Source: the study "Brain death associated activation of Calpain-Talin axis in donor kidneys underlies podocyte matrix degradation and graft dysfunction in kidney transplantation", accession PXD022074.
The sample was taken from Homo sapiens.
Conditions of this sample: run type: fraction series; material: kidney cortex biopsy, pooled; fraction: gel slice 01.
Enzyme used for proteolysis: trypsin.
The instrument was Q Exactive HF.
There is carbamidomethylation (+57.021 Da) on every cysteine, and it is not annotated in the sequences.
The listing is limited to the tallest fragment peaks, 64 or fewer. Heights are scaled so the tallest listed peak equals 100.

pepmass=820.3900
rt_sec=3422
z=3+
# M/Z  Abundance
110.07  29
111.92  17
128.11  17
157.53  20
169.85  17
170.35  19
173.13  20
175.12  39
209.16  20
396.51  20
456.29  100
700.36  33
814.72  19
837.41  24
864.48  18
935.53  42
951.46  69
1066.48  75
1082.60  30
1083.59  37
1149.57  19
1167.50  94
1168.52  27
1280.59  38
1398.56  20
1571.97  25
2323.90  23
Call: STTCARDFVEILDGGHEDAPLR
Reliability: good
Precursor mass error: -2.6 ppm; Share of listed intensity explained: 57%; Cleavages seen: 8 of 21; Taxon: Homo sapiens; Observed mass: 2458.148 Da; Stretches of unproven order: S1-E10, E17-D18, A19-L21
Peak labels:
m/z 110.07: imm. H
m/z 175.12: y1
m/z 456.29: y4
m/z 700.36: y6
m/z 814.72: prec-NH3^3+
m/z 837.41: y7
m/z 951.46: y9
m/z 1066.48: y10
m/z 1167.50: b10
m/z 1280.59: b11